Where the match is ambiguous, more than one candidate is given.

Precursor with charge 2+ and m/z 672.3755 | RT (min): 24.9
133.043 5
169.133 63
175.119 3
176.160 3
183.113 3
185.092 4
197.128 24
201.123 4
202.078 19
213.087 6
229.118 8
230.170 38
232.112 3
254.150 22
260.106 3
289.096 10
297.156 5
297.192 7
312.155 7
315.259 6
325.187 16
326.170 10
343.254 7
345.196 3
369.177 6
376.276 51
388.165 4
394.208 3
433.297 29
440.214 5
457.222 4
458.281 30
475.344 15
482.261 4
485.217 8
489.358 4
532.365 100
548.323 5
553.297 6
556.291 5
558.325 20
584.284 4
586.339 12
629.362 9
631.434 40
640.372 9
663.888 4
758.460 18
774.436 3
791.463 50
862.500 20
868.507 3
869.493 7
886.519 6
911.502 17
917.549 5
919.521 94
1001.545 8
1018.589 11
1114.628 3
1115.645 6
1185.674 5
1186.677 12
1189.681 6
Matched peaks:
m/z 376.276: y1
m/z 475.344: y2
m/z 532.365: y3
m/z 631.434: y4
m/z 791.463: y5
m/z 862.500: y6
m/z 919.521: y7
m/z 1018.589: y8
m/z 1115.645: y9
m/z 558.325: y9 2+
m/z 229.118: b2
m/z 326.170: b3
m/z 482.261: b5
m/z 553.297: b6
m/z 774.436: y5-NH3
m/z 201.123: a2
m/z 169.133: internal-PV-CO
m/z 185.092: internal-DP-CO
m/z 197.128: internal-PV
m/z 213.087: internal-DP
m/z 232.112: internal-C[+57.0215]V-CO
m/z 254.150: internal-PVG
m/z 260.106: internal-C[+57.0215]V
m/z 289.096: internal-GAC[+57.0215]
m/z 312.155: internal-DPV
m/z 325.187: internal-PVGA
m/z 369.177: internal-DPVG
m/z 388.165: internal-VGAC[+57.0215]
m/z 485.217: internal-PVGAC[+57.0215]
m/z 584.284: internal-PVGAC[+57.0215]V
m/z 133.043: immonium C(cam)
m/z 230.170: whole tag
Matches:
#1 IDPVGAC[+57.0215]VGVK[+229.1629] (90%)
Modified residues: carbamidomethylation on C7 and a TMT 6/10/11-plex tag on K11 | Formula: C56[13C]4H103N14[15N]O17S | Calculated monoisotopic mass: 1342.7482 Da | Mass error: -8.7 ppm | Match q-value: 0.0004

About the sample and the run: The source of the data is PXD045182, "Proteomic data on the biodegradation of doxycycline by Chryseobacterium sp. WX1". The sample was taken from Chryseobacterium sp. P567. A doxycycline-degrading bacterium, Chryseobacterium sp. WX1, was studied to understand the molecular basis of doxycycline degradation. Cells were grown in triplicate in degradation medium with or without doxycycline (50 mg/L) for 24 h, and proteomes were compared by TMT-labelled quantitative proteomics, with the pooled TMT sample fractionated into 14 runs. Sample conditions: strain: WX1; material: cells; time: 24 h; medium: doxycycline degradation medium. Proteins were subjected to digestion with trypsin. Spectra from Orbitrap Exploris 480, fragmentation method HCD.